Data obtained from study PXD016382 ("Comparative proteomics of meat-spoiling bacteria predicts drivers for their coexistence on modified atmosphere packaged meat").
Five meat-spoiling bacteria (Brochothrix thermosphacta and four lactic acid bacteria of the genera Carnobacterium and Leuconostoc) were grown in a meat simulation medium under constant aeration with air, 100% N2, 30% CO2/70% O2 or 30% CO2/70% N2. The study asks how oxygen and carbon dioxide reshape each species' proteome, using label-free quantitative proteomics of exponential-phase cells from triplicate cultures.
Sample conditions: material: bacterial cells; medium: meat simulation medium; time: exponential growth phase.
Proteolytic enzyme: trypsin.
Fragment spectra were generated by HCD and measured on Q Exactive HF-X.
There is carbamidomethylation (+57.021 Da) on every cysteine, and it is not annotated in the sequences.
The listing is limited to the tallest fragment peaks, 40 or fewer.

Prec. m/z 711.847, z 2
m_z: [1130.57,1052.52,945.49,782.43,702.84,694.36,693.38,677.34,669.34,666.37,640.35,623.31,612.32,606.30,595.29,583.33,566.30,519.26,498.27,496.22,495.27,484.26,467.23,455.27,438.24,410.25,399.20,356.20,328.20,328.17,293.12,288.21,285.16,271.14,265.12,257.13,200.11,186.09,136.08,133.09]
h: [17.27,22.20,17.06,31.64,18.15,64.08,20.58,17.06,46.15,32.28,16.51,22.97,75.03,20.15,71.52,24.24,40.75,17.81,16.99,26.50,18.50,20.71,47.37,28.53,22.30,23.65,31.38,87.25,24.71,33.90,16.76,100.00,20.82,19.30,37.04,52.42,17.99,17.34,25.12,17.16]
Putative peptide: EYANYLHEDLR
Confidence: 0.99
Close rivals: none found
Modified residues: none
Elemental formula: C63H91N17O21
Calculated monoisotopic mass: 1421.6575 Da
Share of listed intensity explained: 24%
Explained peaks: Y immonium = 136.08, a2 = 265.12, y2 = 288.21, b2 = 293.12, y5 = 669.34, parent-H2O++ = 702.84, y6 = 782.43, y7 = 945.49, y9 = 1130.57